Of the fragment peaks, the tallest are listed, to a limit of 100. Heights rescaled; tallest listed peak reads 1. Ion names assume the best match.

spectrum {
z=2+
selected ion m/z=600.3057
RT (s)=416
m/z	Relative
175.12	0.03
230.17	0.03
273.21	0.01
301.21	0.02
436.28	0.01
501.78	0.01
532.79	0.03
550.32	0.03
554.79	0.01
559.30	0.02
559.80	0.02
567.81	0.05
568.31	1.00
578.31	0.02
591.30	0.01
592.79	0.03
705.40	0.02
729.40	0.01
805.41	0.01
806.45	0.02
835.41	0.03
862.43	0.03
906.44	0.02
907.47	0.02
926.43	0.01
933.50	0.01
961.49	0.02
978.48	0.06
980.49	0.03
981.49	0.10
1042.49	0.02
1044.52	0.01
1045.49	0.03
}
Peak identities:
175.12 → y1
301.21 → b1
578.31 → b3
926.43 → b7
835.41 → y8-64
805.41 → b6-64
862.43 → b7-64
961.49 → b8-64
273.21 → a1
436.28 → a2
550.32 → a3
568.31 → p-64^2
591.30 → p-18^2
230.17 → intact tag
Candidate: [TMT6plex]-AYNM[Oxidation]GSGVR
P(correct): 90%
Chemical formula: C47[13C]4H83N14[15N]O16S; Error: +0.1 ppm; Intensity explained: 72%; Bonds covered: 4 of 8; Protein match: Glucose-1-phosphate adenylyltransferase (CHLRE_13g567950v5, A0A2K3CZF3); Position in protein: 146-154; Measured neutral mass: 1198.597 Da; Order not fixed by the main ion series: Y2-N3, M4-G7

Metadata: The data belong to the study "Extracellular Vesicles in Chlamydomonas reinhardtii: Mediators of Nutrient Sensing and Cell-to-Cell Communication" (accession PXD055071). Sample: Chlamydomonas reinhardtii. Digestion enzyme: trypsin. The mass spectrometer used was Orbitrap Fusion, with HCD as the fragmentation method.